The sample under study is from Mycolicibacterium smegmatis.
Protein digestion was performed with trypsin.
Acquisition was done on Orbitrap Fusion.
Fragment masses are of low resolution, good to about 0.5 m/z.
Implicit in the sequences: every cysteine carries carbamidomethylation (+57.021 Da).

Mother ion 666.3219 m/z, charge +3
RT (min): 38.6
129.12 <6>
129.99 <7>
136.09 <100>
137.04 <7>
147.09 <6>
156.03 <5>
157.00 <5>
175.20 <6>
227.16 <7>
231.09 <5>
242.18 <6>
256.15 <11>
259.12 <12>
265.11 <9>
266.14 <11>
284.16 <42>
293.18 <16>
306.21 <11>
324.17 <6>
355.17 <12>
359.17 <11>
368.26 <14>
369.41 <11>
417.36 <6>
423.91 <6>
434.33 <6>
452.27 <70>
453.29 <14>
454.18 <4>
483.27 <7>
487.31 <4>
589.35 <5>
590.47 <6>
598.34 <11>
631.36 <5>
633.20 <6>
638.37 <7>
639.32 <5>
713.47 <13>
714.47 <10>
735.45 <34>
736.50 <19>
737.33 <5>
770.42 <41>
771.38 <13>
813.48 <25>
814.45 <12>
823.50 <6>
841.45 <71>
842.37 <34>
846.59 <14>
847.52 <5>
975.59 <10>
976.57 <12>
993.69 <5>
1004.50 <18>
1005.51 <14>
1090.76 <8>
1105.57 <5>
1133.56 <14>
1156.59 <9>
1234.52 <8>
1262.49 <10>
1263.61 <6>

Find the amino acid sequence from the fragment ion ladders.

Neutral mass 1995.944 Da (precursor m/z 666.3219, 3+).

y ladder, starting at 19.018 for water plus a proton, read from the C-terminus:
y1 147.09: +128.07 = K/Q
y2 284.16: +137.07 = H
y3 355.17: +71.01 = A
y4 452.27: +97.10 = P
y5 638.37: +186.10 = W
y6 735.45: +97.08 = P
y ion 1156.59: +421.14 = a gap, not read here
Interval from the last y ion to the full peptide (MH+): 840.36 = a gap, not read here

For the b series, read from the N-terminus and start from a proton (1.007):
b2 256.15: +255.14 = possibly R + V
b4 483.27: +227.12 = possibly A + R, or K/Q + V, or L/I + N
b5 598.34: +115.07 = D
b6 713.47: +115.13 = D
b7 770.42: +56.95 = G
b8 841.45: +71.03 = A
b9 1004.50: +163.05 = Y
b10 1133.56: +129.06 = E
b11 1262.49: +128.93 = E

These steps get as far as <gap 255.14><gap 227.12>DDGAYEEPWPAH(K/Q), leaving the gaps open.

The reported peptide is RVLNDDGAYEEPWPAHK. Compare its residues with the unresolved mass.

RV accounts for the 255.14 gap (calc. 255.170).
LN accounts for the 227.12 gap (calc. 227.127).
Peptide mass: 1995.944 Da (calculated).

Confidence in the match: confident
Ions assigned:
* 147.09 = y1 +K
* 284.16 = y2 +H
* 355.17 = y3 +A
* 452.27 = y4 +P
* 638.37 = y5 +W
* 735.45 = y6 +P
* 368.26 = y6²⁺
* 1156.59 = y9 +YEE
* 256.15 = b2 +RV
* 483.27 = b4 +LN
* 242.18 = b4²⁺
* 598.34 = b5 +D
* 713.47 = b6 +D
* 770.42 = b7 +G
* 841.45 = b8 +A
* 1004.50 = b9 +Y
* 1133.56 = b10 +E
* 1262.49 = b11 +E
* 266.14 = y2-H2O
* 434.33 = y4-H2O
* 823.50 = b8-H2O
* 976.57 = a9 or y8-NH3
* 136.09 = imm Y
* 453.29 = y4 iso1
* 736.50 = y6 iso1
* 771.38 = b7 iso1
* 842.37 = b8 iso1
* 1005.51 = b9 iso1
* 1263.61 = b11 iso1